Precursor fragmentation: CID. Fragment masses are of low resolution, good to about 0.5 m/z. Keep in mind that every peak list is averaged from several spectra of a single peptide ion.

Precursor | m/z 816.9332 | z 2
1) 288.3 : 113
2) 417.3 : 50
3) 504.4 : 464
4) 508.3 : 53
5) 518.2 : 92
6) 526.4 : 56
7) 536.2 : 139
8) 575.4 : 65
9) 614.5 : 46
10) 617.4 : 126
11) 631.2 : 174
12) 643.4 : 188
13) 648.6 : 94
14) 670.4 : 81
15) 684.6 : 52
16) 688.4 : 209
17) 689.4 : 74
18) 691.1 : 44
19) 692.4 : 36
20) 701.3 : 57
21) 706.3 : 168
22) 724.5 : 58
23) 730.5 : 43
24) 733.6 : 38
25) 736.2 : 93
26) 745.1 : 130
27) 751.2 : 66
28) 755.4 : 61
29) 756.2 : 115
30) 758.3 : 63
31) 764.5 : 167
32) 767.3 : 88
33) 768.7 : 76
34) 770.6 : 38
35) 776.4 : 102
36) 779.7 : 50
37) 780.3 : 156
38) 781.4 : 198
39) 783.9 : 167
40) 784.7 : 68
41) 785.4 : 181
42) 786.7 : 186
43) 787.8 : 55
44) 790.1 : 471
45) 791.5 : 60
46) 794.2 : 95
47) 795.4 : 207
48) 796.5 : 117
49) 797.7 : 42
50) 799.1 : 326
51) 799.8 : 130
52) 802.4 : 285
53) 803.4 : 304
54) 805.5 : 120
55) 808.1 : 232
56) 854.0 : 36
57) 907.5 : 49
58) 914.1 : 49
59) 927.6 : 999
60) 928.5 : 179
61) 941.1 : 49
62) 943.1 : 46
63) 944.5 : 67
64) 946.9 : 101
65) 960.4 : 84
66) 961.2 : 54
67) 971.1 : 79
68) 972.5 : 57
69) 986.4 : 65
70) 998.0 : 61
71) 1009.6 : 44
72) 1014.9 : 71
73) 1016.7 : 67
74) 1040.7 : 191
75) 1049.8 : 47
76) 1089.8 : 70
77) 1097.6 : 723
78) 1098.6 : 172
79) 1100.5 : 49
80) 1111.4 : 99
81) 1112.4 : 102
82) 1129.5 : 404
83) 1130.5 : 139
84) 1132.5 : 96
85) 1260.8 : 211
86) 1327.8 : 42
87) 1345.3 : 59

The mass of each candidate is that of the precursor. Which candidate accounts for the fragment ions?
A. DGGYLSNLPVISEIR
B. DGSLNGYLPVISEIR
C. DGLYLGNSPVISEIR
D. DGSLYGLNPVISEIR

Answer: D (DGSLYGLNPVISEIR). Number of matched b and y ions: 9 for A, 11 for B, 11 for C and 15 for D.

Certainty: high, 99%
Interpreted peaks: 288.3 [y2] | 417.3 [y3] | 504.4 [y4] | 617.4 [y5] | 927.6 [y8] | 1040.7 [y9] | 1097.6 [y10] | 1260.8 [y11] | 631.2 [y11++] | 536.2 [b5] | 706.3 [b7] | 1016.7 [b10] | 1129.5 [b11] | 795.4 [y7-H2O] | 518.2 [b5-H2O] | 575.4 [b6-H2O] | 688.4 [b7-H2O] | 802.4 [b8-H2O] | 803.4 [b8-NH3] | 1327.8 [b13-H2O] | 508.3 [a5] | 808.1 [p-H2O++] | 689.4 [b7-H2O 13C] | 796.5 [y7-H2O 13C] | 928.5 [y8 13C] | 1098.6 [y10 13C] | 1130.5 [b11 13C]